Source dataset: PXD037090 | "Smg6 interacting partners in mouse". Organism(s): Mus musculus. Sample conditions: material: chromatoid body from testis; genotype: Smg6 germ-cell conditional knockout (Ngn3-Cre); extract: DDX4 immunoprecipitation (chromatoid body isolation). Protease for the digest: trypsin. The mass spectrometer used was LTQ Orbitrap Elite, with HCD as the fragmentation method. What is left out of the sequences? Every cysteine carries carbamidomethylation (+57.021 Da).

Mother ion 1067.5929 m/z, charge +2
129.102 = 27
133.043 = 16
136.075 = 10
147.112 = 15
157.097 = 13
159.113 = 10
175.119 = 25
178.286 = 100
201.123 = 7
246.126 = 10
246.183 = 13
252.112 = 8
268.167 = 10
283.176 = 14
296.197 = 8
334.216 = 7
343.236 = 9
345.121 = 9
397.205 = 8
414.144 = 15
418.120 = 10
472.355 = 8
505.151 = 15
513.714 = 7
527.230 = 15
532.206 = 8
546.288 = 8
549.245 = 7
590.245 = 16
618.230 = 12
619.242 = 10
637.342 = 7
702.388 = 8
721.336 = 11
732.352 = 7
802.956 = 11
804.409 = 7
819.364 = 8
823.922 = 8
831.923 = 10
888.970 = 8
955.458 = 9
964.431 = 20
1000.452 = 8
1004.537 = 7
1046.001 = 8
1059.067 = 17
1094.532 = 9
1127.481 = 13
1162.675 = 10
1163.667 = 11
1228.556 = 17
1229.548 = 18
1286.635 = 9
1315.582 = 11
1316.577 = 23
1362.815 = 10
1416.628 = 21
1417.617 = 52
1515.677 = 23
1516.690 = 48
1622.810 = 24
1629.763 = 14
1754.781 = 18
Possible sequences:
- LSLTDNQTVSKEFQALIVK	probable, 90%
Formula: C95H160N24O31
Theoretical neutral mass: 2133.1681 Da
Precursor mass error: +1.5 ppm
Share of listed intensity explained: 15%
Bonds covered: 7 of 18
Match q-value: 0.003
From protein: Lysine-specific demethylase 3A (Kdm3a, Q6PCM1)
Residues: 158-176
Organism: Mus musculus
Residues whose order the peaks leave open: L1-S2, L3-D5, N6-Q7, T8-V9, S10-A15
Peak labels: {"129.102": "y1-H2O", "147.112": "y1", "201.123": "b2", "246.183": "y2", "296.197": "b3-H2O", "472.355": "y4", "802.956": "y14^2+", "831.923": "b15^2+", "955.458": "b9-NH3", "1059.067": "precursor-NH3^2+", "1162.675": "y10", "1362.815": "y12"}